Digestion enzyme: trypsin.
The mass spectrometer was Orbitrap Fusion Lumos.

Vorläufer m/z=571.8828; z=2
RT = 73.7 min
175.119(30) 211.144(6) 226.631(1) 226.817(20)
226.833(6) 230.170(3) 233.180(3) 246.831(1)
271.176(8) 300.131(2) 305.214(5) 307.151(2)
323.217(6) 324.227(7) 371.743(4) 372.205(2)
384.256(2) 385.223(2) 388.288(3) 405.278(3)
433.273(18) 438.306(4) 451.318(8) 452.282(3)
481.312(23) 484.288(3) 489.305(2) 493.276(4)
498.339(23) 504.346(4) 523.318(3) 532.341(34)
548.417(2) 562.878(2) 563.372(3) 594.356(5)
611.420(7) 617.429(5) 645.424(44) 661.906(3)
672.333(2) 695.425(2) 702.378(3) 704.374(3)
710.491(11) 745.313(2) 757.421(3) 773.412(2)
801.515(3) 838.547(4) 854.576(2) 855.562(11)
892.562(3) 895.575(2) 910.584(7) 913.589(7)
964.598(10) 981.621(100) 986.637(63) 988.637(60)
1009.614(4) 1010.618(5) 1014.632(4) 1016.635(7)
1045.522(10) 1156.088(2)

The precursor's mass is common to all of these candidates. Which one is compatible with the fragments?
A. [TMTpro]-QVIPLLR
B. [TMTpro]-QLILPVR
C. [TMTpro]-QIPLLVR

A. How many b and y ions match? 8 for A, 3 for B and 3 for C.

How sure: 95%
Fragment assignments: 175.119: y1, 271.176: y2-NH3, 305.214: whole tag, 324.227: int(IPL), 384.256: y3-NH3, 405.278: a1, 433.273: b1, 481.312: y4-NH3, 498.339: y4, 504.346: a2, 532.341: b2, 562.878: parent-H2O++, 563.372: parent-NH3++, 611.420: y5, 617.429: a3, 645.424: b3, 710.491: y6, 855.562: b5